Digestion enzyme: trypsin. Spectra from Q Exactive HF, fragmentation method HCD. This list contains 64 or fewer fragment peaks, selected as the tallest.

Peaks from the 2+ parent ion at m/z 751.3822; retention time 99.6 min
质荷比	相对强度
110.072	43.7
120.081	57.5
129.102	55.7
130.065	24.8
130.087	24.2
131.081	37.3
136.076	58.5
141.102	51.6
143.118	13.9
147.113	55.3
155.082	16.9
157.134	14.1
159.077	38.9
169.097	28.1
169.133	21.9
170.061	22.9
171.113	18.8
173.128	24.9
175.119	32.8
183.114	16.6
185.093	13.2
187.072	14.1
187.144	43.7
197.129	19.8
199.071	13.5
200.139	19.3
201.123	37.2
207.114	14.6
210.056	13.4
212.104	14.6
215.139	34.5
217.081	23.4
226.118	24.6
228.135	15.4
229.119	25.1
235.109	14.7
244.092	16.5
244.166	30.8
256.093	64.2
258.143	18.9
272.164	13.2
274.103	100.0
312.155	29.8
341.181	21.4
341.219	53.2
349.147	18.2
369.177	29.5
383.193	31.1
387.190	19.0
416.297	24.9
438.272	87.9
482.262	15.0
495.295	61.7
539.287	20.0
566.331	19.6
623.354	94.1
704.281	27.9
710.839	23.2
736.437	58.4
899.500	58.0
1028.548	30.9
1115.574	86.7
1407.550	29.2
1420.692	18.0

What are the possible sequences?
GDTLSEYIGAGPPPK
Probability: 0.99
Lower-ranked matches: none found

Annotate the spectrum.
274.103 → b3
623.354 → y7
438.272 → y4
1115.574 → y11
256.093 → b3-H2O
495.295 → y5
136.076 → imm(Y)
736.437 → y8
899.500 → y9
129.102 → y1-H2O
147.113 → y1
341.219 → y3
187.144 → internal TL-CO
201.123 → internal LS
215.139 → internal TL
1028.548 → y10
244.166 → y2
369.177 → b4-H2O
173.128 → internal LS-CO
226.118 → internal AGP
130.087 → y1-NH3
217.081 → internal DT
197.129 → internal TL-H2O
566.331 → y6
387.190 → b4
171.113 → internal IG
155.082 → internal GP
183.114 → internal LS-H2O
143.118 → internal IG-CO
199.071 → internal DT-H2O

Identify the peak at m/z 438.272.
At m/z 438.272 the ion is y4, which denotes the last 4 residues (PPPK), charge 1+.

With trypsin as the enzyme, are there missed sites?
None.

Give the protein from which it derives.
Phosphatidylethanolamine-binding protein homolog F40A3.3 (F40A3.3, O16264, Caenorhabditis elegans), residues 134 to 148; it is shared, with other genes numbering 1.